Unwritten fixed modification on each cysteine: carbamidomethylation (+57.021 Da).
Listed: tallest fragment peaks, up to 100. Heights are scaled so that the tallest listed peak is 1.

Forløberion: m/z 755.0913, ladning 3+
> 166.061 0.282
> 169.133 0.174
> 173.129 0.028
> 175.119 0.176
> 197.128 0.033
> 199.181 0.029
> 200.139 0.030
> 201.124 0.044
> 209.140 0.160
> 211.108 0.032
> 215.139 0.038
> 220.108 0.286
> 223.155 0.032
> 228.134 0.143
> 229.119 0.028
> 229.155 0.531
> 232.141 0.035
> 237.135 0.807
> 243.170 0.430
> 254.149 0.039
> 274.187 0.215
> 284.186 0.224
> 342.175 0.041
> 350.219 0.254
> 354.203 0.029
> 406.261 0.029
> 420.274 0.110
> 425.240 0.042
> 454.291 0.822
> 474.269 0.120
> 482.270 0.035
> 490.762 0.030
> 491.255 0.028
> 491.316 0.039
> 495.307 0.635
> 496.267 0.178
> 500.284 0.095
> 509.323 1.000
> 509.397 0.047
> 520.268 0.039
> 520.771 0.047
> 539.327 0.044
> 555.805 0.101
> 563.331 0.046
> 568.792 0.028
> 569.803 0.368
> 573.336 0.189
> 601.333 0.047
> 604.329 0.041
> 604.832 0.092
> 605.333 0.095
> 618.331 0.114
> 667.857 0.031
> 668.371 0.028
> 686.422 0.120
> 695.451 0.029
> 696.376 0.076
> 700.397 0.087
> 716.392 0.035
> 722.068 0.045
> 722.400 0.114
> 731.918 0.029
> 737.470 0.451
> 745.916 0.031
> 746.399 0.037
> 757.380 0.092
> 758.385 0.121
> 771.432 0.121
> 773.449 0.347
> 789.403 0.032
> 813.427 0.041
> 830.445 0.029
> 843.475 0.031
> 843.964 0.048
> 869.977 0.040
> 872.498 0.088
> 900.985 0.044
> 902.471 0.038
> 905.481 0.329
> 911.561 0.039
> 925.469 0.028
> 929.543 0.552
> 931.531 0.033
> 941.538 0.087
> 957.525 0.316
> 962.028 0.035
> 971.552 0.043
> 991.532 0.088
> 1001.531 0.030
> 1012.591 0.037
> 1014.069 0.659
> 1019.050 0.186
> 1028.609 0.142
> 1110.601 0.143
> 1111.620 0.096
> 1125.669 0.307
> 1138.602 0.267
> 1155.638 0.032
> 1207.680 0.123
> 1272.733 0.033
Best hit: VHLLDREQFPVGVSLVAEVR (high)
Modified residues: none
Molecular formula: C102H167N29O29
Cleavages seen: 16 of 19
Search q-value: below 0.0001
From protein: OmpA domain protein (MXAN_2090, Q1DAK4)
Residues: 157-176
Protein's organism: Myxococcus xanthus
Ions assigned: 237.14 -> b2, 1014.07 -> y18^2, 929.54 -> y9, 569.80 -> b9^2, 773.45 -> y7, 957.53 -> y17^2, 1125.67 -> y11, 1138.60 -> b9, 350.22 -> b3, 274.19 -> y2, 573.34 -> y5, 496.27 -> b8^2, 175.12 -> y1, 209.14 -> a2, 1110.60 -> a9, 1028.61 -> y10, 474.27 -> y4, 686.42 -> y6, 618.33 -> b10^2, 722.40 -> y19^3 isotope, 991.53 -> b8, 696.38 -> b12^2, 563.33 -> y11^2, 722.07 -> y19^3, 900.99 -> y16^2, 254.15 -> internal PVG, 1272.73 -> y12, 745.92 -> b13^2, 843.48 -> y15^2

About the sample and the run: Organism of origin: Myxococcus xanthus DK 1622. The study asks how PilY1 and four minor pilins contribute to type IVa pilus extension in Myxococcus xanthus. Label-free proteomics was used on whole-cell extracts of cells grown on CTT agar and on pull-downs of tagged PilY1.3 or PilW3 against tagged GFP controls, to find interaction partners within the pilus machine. The sample: strain: DK1622 derivative. The protease used was trypsin. Data were collected on Q Exactive.